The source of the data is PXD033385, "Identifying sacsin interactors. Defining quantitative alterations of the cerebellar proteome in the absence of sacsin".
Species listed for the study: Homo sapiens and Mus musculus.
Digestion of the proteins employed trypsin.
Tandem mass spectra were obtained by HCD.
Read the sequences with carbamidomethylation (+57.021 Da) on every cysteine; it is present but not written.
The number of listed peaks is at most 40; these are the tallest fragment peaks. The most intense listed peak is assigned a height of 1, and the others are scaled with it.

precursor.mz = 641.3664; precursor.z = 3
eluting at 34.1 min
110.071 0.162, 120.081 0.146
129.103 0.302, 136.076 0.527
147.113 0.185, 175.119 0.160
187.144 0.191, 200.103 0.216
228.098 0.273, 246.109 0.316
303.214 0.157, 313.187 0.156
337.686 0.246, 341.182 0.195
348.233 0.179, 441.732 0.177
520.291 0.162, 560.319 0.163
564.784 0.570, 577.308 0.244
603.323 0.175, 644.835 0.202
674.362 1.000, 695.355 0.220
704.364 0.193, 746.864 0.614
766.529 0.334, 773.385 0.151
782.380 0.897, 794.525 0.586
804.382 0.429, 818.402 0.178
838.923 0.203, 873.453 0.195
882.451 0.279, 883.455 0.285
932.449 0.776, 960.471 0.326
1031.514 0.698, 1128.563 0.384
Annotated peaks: {"175.119": "y1", "348.233": "b6^2", "560.319": "y5", "564.784": "y11^2", "766.529": "a7", "794.525": "b7", "804.382": "y7", "960.471": "y9", "1031.514": "y10", "1128.563": "y11"}
Possible identities:
* KRVTIPVPAGVEDGQTVR [fairly high]
Molecular formula: C83H144N26O26
Precursor error: +1.5 ppm
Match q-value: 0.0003
From protein: DnaJ homolog subfamily A member 3, mitochondrial (Dnaja3, Q99M87)
Residues: 302-319
Protein's organism: Mus musculus
Neutral mass: 1921.077 Da
Residues whose order the peaks leave open: K1-P6, G10-V11, E12-D13, G14-V17